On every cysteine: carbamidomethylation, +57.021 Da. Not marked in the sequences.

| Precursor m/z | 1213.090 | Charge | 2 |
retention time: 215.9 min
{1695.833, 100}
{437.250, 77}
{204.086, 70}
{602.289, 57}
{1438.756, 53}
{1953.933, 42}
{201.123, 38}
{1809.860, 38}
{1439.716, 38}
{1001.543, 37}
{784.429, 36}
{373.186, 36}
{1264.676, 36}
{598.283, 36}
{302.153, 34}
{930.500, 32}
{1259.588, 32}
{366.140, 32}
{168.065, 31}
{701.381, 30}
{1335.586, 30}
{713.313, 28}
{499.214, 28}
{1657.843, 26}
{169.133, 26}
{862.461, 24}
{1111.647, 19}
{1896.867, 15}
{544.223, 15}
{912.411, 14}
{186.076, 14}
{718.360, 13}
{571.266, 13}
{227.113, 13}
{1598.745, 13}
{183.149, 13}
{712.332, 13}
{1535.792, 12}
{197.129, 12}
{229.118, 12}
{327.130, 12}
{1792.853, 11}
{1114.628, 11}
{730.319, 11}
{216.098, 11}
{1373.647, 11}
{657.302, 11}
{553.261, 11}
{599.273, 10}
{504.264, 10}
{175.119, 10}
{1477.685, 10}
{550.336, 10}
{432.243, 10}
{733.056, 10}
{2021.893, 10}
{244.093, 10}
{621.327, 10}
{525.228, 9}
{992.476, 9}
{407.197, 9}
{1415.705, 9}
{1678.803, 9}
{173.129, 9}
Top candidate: ATENTVNPCPDDTLISFLPLAH (0.90)
Molecular formula: C106H165N27O36S; Monoisotopic mass: 2424.1631 Da; Bond coverage: 8 of 21; Measured neutral mass: 2424.165 Da; Order taken from the database: A1-V6, P8-C9, P10-D12, T13-I15, S16-F17, P19-L20, A21-H22
Ion assignments: y2+ = 227.113; y4+ = 437.250; b5-H2O+ = 499.214; y5+ = 550.336; b6-H2O+ = 598.283; b6-NH3+ = 599.273; b7-H2O+ = 712.332; b7-NH3+ = 713.313; y7+ = 784.429; y10+ = 1111.647; y13+ = 1438.756; y15+ = 1695.833; y16-NH3+ = 1792.853; y16+ = 1809.860

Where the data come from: The sample was prepared from Homo sapiens. The sample: strain: OVISE; material: cultured cells; genotype: ARID1A mutant with tet-inducible wild-type ARID1A; treatment: vehicle (DMSO); time: 96 h; medium: RPMI 1640 with 10% fetal calf serum. The peptide ions were fragmented by HCD.